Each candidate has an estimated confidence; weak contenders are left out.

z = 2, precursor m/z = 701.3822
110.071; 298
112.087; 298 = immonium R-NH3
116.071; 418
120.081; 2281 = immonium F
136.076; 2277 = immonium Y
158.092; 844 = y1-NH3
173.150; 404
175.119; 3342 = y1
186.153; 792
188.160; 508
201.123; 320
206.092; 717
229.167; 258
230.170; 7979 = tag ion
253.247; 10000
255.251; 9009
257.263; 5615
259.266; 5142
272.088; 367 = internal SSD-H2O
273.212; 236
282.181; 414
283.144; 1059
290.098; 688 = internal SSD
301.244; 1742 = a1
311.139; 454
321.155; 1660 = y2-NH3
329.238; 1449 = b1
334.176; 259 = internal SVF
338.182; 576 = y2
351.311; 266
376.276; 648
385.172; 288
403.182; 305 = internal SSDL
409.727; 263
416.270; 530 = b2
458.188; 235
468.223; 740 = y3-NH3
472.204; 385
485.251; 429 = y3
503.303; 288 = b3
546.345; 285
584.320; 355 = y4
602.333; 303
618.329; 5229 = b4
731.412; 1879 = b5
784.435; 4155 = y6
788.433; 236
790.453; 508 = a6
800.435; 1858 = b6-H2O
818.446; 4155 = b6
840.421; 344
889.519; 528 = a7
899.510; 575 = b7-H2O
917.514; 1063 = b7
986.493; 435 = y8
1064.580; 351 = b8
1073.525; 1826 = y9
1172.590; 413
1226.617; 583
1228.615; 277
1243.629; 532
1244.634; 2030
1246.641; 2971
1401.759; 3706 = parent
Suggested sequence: (tmt)-VSSDLSVFYR [99%]
Calculated monoisotopic mass: 1400.7503 Da | Explained intensity: 54% | Bond coverage: 9 of 9 | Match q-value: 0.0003 | Residues the ladder does not order: none

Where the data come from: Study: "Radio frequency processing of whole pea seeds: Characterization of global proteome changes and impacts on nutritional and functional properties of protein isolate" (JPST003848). This one is from Lathyrus oleraceus subsp. oleraceus. Sample conditions: material: seed protein isolate. Protease for the digest: trypsin. Tandem mass spectra were obtained on Q Exactive.